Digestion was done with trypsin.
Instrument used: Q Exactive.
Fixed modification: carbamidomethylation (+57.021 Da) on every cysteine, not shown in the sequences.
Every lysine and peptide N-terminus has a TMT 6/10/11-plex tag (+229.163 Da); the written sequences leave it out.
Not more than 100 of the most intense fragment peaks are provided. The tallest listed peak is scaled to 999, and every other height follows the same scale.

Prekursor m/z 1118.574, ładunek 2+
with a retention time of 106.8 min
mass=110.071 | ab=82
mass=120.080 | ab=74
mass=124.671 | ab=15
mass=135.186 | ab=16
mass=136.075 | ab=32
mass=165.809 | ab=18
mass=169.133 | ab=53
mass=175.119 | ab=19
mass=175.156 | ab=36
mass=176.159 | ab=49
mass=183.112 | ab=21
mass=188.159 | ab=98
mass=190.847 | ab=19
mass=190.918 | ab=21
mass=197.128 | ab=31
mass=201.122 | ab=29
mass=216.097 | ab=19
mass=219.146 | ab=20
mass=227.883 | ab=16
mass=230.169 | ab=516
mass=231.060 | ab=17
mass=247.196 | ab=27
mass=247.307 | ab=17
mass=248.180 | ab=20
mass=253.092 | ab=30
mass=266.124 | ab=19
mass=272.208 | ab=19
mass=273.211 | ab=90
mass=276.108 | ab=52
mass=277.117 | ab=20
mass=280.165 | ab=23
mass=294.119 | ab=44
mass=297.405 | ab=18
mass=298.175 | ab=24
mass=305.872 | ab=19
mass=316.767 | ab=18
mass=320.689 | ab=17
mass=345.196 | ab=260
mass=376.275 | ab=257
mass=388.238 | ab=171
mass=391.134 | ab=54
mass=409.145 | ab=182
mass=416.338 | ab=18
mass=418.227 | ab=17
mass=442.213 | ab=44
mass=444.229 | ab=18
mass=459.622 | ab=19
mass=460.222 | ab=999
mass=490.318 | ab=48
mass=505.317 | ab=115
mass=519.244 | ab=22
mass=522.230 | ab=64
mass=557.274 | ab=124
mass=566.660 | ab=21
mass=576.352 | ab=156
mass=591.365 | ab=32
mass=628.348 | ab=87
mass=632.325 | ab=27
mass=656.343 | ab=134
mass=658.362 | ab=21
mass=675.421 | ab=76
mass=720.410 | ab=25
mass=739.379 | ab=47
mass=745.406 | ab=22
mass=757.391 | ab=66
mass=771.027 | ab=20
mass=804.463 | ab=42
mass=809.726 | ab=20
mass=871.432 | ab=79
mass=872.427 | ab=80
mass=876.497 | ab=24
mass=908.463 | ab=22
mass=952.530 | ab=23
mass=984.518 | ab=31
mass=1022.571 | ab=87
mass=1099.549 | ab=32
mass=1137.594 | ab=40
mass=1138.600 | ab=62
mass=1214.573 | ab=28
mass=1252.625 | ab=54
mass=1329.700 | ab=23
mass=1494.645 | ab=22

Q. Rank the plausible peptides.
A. DDPVTNLN[Deamidated]N[Deamidated]AFEVAEK
Est. probability: 99%
Competing matches: none

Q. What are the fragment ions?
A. [(120.080, "imm(F)"), (169.133, "internal PV-CO"), (183.112, "internal VT-H2O"), (197.128, "internal PV"), (201.122, "internal VT"), (216.097, "internal TN"), (230.169, "intact tag"), (231.060, "internal N[Deamidated]N[Deamidated]"), (277.117, "internal FE"), (280.165, "internal PVT-H2O"), (298.175, "internal PVT"), (345.196, "b1"), (376.275, "y1"), (442.213, "b2-H2O"), (460.222, "b2"), (505.317, "y2"), (557.274, "b3"), (576.352, "y3"), (628.348, "a4"), (656.343, "b4"), (675.421, "y4"), (739.379, "b5-H2O"), (757.391, "b5"), (804.463, "y5"), (871.432, "b6"), (984.518, "b7"), (1022.571, "y7"), (1099.549, "b8"), (1137.594, "y8"), (1214.573, "b9"), (1252.625, "y9")]

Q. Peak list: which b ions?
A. b1, b2, b3, b4, b5, b6, b7, b8 and b9.

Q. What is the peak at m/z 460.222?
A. m/z: 460.222 | Ion: b2 | Description: the first 2 residues (DD), charge 1+